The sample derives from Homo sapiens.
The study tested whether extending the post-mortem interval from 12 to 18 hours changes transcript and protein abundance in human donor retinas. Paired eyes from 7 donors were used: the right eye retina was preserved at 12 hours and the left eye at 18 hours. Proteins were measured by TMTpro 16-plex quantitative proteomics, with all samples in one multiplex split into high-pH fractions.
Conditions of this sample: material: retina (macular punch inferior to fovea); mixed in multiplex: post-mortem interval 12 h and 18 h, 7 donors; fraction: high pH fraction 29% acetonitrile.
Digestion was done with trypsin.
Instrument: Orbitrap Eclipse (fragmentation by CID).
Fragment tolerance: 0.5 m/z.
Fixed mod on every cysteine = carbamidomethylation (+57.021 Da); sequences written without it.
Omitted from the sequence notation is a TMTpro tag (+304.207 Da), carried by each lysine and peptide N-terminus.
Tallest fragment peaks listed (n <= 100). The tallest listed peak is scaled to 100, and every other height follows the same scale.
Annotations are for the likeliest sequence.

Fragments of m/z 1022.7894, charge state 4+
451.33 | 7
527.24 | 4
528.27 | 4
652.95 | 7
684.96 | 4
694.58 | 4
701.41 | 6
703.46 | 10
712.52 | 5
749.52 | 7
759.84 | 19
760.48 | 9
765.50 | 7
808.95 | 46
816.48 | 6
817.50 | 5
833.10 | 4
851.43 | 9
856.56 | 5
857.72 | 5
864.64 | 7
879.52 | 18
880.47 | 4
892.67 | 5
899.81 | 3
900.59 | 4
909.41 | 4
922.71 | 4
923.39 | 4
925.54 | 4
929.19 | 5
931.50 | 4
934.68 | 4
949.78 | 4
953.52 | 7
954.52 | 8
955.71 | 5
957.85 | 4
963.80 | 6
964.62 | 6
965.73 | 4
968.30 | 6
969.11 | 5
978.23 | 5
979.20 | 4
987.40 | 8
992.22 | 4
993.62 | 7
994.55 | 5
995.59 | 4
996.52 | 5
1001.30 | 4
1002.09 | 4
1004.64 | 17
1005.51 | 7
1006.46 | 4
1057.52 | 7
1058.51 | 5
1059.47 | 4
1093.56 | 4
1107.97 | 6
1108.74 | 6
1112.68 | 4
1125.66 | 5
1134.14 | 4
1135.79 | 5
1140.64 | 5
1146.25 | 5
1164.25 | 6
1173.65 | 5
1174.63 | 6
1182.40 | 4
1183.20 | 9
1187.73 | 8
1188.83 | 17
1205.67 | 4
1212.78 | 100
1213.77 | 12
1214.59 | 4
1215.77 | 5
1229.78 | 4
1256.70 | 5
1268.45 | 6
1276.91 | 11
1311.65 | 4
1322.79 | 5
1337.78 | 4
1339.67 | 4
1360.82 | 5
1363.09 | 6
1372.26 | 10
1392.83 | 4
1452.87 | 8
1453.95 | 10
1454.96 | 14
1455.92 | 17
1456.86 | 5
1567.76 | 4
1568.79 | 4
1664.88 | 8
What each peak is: 451.33 is y1 +K | 1164.25 is y16++ | 1212.78 is y17++ +P | 808.95 is y17+++ | 1276.91 is y18++ +Q | 879.52 is b5 | 1322.79 is b9 | 1664.88 is b12 +TLQ | 851.43 is a5 or y18+++ | 880.47 is b5 M+1
Match: M(ox)VTNLPCSVTLQPGPEDAGKPCGIDFEVK (prob. 99%)
Modifications: oxidation on M1
Calculated monoisotopic mass: 4087.1250 Da
Error: +0.9 ppm
Share of listed intensity explained: 28%
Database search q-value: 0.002
Organism: Homo sapiens
Termini: one end was not made by the enzyme